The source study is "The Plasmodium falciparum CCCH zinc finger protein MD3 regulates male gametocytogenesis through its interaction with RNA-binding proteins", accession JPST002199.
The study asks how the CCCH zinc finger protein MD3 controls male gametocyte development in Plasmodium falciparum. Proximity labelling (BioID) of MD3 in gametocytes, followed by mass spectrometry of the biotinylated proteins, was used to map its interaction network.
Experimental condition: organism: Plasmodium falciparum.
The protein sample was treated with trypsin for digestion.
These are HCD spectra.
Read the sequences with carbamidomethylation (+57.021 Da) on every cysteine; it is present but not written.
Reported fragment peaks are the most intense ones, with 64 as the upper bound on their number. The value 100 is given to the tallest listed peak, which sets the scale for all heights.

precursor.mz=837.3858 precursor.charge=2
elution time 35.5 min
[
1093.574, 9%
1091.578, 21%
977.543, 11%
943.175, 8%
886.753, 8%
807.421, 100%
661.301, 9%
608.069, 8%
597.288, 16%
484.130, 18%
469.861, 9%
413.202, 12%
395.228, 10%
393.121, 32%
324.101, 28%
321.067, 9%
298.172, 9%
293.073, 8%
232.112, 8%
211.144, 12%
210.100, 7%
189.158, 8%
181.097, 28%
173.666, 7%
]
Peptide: YCCVNGIPLSDFTK (0.99)
Formula: C73H112N18O23S2
Calculated mass: 1672.7589 Da
Matched intensity: 62%
Backbone bonds with an ion: 7 of 13
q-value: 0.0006
Precursor neutral mass: 1672.757 Da
Residues whose order the peaks leave open: Y1-C2, G6-I7, P8-L9, S10-D11, F12-K14
Peaks accounted for:
211.144: int(IP)
293.073: int(CC-CO)
321.067: int(CC)
324.101: b2
395.228: y3
413.202: int(PLSD)
484.130: b3
597.288: y5
807.421: y7
977.543: y9
1091.578: y10